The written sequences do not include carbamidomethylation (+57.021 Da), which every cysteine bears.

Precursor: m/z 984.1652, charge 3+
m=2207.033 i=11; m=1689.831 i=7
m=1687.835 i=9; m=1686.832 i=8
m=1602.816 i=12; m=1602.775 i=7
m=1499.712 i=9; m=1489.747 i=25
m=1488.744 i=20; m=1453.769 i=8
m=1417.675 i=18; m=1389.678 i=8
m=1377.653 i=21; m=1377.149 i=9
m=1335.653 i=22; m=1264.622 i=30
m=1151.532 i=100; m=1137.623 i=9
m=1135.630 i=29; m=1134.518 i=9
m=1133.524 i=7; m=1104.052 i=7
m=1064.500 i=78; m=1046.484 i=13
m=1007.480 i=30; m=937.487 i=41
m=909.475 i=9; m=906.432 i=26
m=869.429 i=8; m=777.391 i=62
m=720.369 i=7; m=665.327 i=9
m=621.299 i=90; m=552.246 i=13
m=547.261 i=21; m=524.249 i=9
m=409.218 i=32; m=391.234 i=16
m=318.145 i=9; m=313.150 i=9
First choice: VVPTNPHPPPVPGYYALSGTEGVPDAYR
Probability: 90%
Close rivals: none close
Chemical formula: C136H200N34O40 | Backbone bonds with an ion: 12 of 27 | Protein match: Uncharacterized protein (SMACR_03254, A0A8S8ZY06) | Protein positions: 80-107 | Species: Sordaria macrospora | Neutral mass: 2949.474 Da | Cleavage: one end was not made by the enzyme
Fragment annotation:
* 313.15 = int. PTN
* 318.15 = int. PGY
* 391.23 = int. PPPV
* 409.22 = y3
* 524.25 = y4
* 547.26 = int. PTNPH
* 552.25 = int. PGYYA
* 621.30 = y5
* 665.33 = int. PGYYAL
* 720.37 = y6
* 777.39 = y7
* 906.43 = y8
* 1007.48 = y9
* 1046.48 = y10-H2O
* 1064.50 = y10
* 1133.52 = y11-H2O
* 1134.52 = y11-NH3
* 1135.63 = b11
* 1151.53 = y11
* 1264.62 = y12
* 1335.65 = y13
* 1417.68 = y27-NH3^2

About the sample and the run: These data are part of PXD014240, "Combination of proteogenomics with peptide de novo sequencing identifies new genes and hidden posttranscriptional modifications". Sample: Sordaria macrospora. Conditions of this sample: strain: R19027 (wild type); genotype: wild type; genome: PRJNA391581; material: mycelium; time: 7 days; medium: BMM liquid medium; method: trypsin digestion, pH 8. Protease for the digest: trypsin.